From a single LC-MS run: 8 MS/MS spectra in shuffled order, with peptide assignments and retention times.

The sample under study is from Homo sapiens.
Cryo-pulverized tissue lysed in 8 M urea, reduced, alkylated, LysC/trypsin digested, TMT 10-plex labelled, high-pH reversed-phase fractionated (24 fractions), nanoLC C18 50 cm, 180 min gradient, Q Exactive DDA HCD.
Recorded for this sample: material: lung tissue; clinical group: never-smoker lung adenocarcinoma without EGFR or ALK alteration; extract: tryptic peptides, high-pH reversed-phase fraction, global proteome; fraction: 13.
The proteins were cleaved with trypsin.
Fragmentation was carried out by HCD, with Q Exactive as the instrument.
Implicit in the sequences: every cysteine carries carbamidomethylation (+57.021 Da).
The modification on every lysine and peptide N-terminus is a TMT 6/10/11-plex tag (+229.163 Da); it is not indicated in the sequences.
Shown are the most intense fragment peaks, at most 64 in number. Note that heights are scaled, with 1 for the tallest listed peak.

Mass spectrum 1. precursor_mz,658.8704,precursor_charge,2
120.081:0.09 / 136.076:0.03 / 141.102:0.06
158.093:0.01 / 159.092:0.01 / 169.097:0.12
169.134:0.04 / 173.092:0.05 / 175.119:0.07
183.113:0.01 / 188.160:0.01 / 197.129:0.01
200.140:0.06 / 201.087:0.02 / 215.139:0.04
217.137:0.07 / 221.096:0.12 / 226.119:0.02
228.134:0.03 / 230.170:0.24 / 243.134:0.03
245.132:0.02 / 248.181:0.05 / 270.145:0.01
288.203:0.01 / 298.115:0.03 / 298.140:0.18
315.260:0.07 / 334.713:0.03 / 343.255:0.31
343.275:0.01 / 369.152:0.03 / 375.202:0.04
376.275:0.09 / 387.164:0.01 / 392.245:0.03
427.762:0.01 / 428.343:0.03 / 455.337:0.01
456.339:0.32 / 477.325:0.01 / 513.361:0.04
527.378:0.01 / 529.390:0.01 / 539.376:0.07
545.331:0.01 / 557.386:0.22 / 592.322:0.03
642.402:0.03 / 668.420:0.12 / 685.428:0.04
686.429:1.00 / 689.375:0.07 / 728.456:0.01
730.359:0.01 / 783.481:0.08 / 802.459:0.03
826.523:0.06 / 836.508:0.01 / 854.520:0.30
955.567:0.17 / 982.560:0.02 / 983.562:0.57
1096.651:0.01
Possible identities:
- LITEPAEIMA (0.99)
Fragment ions:
221.096  y2+
343.255  b1+
456.339  b2+
557.386  b3+
686.429  b4+
783.481  b5+
854.520  b6+
983.562  b7+
1096.651  b8+
539.376  b3-H2O+
668.420  b4-H2O+
836.508  b6-H2O+
315.260  a1+
428.343  a2+
529.390  a3+
826.523  a6+
955.567  a7+
141.102  internal PA-CO
169.097  internal PA
173.092  internal AE-CO
197.129  internal IT-H2O
201.087  internal AE
215.139  internal IT
217.137  internal IM-CO
243.134  internal EI
245.132  internal IM
298.140  internal EPA
230.170  tag ion
RT: 171.7 min

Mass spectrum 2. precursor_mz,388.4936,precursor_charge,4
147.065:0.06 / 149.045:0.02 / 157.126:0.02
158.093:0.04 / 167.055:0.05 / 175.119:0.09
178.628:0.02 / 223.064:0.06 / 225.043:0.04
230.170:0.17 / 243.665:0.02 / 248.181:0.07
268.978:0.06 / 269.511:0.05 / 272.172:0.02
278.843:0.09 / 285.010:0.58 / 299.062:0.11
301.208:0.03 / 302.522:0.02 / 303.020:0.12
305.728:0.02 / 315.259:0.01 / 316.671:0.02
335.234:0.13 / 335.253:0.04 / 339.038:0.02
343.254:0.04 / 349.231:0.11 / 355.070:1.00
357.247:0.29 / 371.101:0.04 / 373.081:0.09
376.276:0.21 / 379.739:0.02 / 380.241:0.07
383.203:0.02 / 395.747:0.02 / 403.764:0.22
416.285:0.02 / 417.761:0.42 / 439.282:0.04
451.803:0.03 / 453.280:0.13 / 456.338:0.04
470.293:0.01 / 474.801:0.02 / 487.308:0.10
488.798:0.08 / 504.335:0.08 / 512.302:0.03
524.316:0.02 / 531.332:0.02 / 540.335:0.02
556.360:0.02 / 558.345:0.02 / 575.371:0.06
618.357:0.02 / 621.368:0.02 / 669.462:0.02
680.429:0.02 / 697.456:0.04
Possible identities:
- RTPLHAAAQK (0.99)
Fragment ions:
376.276  y1+
504.335  y2+
575.371  y3+
697.456  b4+
349.231  b4++
417.761  b5++
278.843  b5+++
453.280  b6++
302.522  b6+++
488.798  b7++
524.316  b8++
487.308  y2-NH3+
558.345  y3-NH3+
470.293  b2-NH3+
680.429  b4-NH3+
669.462  a4+
230.170  tag ion
RT: 75.2 min

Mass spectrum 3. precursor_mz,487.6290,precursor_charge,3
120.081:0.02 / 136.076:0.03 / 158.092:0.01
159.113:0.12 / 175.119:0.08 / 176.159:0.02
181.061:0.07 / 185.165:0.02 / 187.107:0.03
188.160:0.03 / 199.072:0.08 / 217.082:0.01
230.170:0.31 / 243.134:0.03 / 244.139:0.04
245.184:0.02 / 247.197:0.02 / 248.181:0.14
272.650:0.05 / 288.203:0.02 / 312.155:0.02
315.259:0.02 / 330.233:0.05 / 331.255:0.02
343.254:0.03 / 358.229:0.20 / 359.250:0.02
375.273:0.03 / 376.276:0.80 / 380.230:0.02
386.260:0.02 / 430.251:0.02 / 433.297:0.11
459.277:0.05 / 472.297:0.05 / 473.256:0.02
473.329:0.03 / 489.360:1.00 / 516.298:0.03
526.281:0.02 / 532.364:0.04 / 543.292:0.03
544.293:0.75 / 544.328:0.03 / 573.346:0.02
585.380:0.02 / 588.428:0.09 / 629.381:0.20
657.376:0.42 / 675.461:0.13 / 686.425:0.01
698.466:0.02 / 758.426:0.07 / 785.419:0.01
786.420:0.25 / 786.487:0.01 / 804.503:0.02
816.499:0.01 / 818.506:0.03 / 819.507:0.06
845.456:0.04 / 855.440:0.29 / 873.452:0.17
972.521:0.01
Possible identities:
- QEGLESVLK (0.99)
Fragment ions:
376.276  y1+
489.360  y2+
245.184  y2++
588.428  y3+
675.461  y4+
804.503  y5+
358.229  b1+
544.293  b3+
657.376  b4+
786.420  b5+
873.452  b6+
972.521  b7+
359.250  y1-NH3+
786.487  y5-H2O+
526.281  b3-H2O+
855.440  b6-H2O+
330.233  a1+
459.277  a2+
516.298  a3+
629.381  a4+
758.426  a5+
845.456  a6+
159.113  internal SV-CO
187.107  internal SV
199.072  internal ES-H2O
217.082  internal ES
243.134  internal LE
230.170  tag ion
RT: 142.8 min

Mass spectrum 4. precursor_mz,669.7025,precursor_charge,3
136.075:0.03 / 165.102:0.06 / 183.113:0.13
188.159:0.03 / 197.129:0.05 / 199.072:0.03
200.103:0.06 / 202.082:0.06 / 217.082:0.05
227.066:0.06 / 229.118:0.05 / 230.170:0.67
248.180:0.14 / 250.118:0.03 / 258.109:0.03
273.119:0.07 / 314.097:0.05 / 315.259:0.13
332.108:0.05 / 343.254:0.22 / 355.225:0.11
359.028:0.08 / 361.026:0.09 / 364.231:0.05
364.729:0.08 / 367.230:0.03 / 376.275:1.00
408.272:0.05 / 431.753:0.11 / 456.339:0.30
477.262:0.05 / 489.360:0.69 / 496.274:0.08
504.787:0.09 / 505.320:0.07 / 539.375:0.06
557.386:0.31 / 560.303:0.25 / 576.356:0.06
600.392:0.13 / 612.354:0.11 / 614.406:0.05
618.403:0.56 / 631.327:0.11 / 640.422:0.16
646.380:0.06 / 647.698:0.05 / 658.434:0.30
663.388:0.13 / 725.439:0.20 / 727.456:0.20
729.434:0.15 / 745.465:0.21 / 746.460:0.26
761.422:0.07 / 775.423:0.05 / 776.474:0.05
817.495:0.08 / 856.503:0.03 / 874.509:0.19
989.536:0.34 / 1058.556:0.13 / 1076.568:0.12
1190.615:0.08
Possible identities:
- ILTTSEDSNAQEIK (0.99)
Fragment ions:
376.275  y1+
489.360  y2+
618.403  y3+
746.460  y4+
817.495  y5+
343.254  b1+
456.339  b2+
557.386  b3+
658.434  b4+
745.465  b5+
874.509  b6+
989.536  b7+
1076.568  b8+
1190.615  b9+
600.392  y3-H2O+
729.434  y4-NH3+
364.729  y4-H2O++
539.375  b3-H2O+
640.422  b4-H2O+
727.456  b5-H2O+
856.503  b6-H2O+
1058.556  b8-H2O+
315.259  a1+
199.072  internal SE-H2O
200.103  internal AQ
202.082  internal SN
217.082  internal SE
258.109  internal QE
273.119  internal SNA
314.097  internal SED-H2O
332.108  internal SED
230.170  tag ion
RT: 136.4 min

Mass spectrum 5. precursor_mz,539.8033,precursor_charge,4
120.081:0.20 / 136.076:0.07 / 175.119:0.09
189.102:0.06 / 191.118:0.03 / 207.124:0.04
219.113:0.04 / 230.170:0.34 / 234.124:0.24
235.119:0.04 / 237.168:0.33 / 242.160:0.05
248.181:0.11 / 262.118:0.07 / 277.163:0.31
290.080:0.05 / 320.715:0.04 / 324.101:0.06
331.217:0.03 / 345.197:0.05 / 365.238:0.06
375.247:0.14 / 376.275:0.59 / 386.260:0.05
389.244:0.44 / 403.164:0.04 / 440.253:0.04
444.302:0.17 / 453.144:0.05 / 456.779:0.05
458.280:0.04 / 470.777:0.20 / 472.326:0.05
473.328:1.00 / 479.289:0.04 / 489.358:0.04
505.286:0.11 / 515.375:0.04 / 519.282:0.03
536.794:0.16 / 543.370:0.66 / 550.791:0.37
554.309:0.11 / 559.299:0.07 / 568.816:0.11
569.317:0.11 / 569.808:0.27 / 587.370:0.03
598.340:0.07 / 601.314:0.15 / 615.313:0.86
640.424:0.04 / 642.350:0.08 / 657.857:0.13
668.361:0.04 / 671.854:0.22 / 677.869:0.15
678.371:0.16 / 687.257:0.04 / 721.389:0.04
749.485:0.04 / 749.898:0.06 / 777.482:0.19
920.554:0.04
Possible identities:
- TLVPHYCELVGANPK (0.99)
Fragment ions:
376.275  y1+
473.328  y2+
237.168  y2++
587.370  y3+
331.217  b1+
444.302  b2+
543.370  b3+
640.424  b4+
777.482  b5+
389.244  b5++
470.777  b6++
550.791  b7++
615.313  b8++
671.854  b9++
721.389  b10++
749.898  b11++
515.375  a3+
749.485  a5+
207.124  internal PH-CO
235.119  internal PH
290.080  internal CE
324.101  internal YC
403.164  internal CEL
453.144  internal YCE
687.257  internal PHYCE
136.076  imm(Y)
230.170  tag ion
RT: 139.9 min

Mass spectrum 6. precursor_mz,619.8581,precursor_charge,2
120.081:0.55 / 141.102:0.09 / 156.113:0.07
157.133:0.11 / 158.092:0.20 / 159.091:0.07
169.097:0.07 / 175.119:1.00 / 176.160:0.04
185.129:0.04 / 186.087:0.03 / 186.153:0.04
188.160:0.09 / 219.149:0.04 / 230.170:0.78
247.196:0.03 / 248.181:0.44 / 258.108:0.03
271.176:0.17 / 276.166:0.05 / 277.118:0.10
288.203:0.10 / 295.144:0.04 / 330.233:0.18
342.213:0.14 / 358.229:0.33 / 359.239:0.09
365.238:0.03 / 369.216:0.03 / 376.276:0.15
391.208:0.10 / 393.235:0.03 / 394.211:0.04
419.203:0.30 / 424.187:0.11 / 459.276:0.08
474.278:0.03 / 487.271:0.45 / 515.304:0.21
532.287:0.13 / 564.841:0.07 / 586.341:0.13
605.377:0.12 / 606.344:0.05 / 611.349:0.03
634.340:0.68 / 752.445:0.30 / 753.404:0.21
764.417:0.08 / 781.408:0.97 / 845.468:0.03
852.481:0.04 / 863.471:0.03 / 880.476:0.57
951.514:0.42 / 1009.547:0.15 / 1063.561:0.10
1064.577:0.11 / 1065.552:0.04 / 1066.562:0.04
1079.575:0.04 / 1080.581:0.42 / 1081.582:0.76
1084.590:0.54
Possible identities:
- QEFFVALR (0.99)
Fragment ions:
175.119  y1+
288.203  y2+
359.239  y3+
605.377  y5+
752.445  y6+
358.229  b1+
487.271  b2+
634.340  b3+
781.408  b4+
880.476  b5+
951.514  b6+
158.092  y1-NH3+
271.176  y2-NH3+
342.213  y3-NH3+
863.471  y7-H2O+
330.233  a1+
459.276  a2+
606.344  a3+
852.481  a5+
611.349  prec-NH3++
157.133  internal AL-CO
185.129  internal AL
277.118  internal EF
295.144  internal FF
394.211  internal FFV
424.187  internal EFF
120.081  imm(F)
230.170  tag ion
RT: 155.8 min

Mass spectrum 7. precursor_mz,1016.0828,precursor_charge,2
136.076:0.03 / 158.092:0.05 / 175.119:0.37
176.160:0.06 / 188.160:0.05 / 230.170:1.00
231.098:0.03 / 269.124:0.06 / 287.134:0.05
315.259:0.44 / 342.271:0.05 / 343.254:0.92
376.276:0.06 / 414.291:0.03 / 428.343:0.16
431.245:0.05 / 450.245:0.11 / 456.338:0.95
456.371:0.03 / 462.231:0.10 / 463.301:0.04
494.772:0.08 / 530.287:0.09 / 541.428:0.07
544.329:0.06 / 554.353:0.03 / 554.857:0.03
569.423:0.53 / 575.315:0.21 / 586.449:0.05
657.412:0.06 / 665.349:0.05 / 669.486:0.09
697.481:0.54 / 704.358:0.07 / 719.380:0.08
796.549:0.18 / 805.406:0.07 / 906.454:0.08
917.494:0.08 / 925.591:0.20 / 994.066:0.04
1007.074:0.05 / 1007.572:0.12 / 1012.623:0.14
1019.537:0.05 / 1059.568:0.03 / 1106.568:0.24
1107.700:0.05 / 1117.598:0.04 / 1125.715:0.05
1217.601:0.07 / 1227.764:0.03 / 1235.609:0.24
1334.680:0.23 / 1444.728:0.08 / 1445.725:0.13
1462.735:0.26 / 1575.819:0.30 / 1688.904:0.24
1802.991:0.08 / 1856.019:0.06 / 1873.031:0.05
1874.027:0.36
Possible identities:
- LLLQVESLTTELSAER (0.99)
Fragment ions:
175.119  y1+
462.231  y4+
575.315  y5+
704.358  y6+
805.406  y7+
906.454  y8+
1019.537  y9+
1106.568  y10+
1235.609  y11+
1334.680  y12+
1462.735  y13+
1575.819  y14+
1688.904  y15+
343.254  b1+
456.338  b2+
569.423  b3+
697.481  b4+
796.549  b5+
925.591  b6+
1012.623  b7+
1125.715  b8+
158.092  y1-NH3+
287.134  y2-NH3+
1217.601  y11-H2O+
1444.728  y13-H2O+
1107.700  b8-H2O+
315.259  a1+
428.343  a2+
541.428  a3+
669.486  a4+
1007.074  prec-H2O++
1007.572  prec-NH3++
231.098  internal TE
230.170  tag ion
1445.725  y13-H2O+ M+1
RT: 179.7 min

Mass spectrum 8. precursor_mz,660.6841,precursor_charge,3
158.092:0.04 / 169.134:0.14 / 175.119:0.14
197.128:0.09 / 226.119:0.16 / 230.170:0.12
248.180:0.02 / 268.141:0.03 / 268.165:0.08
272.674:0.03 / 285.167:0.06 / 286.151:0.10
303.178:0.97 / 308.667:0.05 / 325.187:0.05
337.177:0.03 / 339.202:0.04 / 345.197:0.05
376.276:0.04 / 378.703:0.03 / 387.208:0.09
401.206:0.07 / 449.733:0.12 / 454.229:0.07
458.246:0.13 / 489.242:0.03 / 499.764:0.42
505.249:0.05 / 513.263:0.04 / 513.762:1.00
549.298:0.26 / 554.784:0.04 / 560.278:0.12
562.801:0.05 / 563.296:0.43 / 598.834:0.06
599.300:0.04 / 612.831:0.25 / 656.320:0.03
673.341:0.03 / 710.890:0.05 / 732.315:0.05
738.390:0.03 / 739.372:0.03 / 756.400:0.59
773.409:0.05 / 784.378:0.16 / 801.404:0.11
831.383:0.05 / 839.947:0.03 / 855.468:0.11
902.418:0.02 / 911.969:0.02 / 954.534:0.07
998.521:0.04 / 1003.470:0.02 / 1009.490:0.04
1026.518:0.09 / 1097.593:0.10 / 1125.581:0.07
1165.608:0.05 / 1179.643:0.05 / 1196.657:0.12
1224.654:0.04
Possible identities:
- DRDGQPQVVPVAADQR (0.99)
Fragment ions:
175.119  y1+
303.178  y2+
489.242  y4+
560.278  y5+
756.400  y7+
378.703  y7++
855.468  y8+
954.534  y9+
1179.643  y11+
345.197  b1+
308.667  b3++
673.341  b4+
337.177  b4++
801.404  b5+
401.206  b5++
449.733  b6++
1026.518  b7+
513.762  b7++
1125.581  b8+
563.296  b8++
1224.654  b9+
612.831  b9++
710.890  b11++
158.092  y1-NH3+
285.167  y2-H2O+
286.151  y2-NH3+
738.390  y7-H2O+
739.372  y7-NH3+
599.300  b3-NH3+
656.320  b4-NH3+
784.378  b5-NH3+
1009.490  b7-NH3+
505.249  b7-NH3++
554.784  b8-NH3++
773.409  b13-NH3++
998.521  a7+
1097.593  a8+
1196.657  a9+
169.134  internal VP-CO
197.128  internal VP
226.119  internal QP
268.165  internal PVA
325.187  internal PQV
339.202  internal PVAA
454.229  internal PVAAD
230.170  tag ion
RT: 99.5 min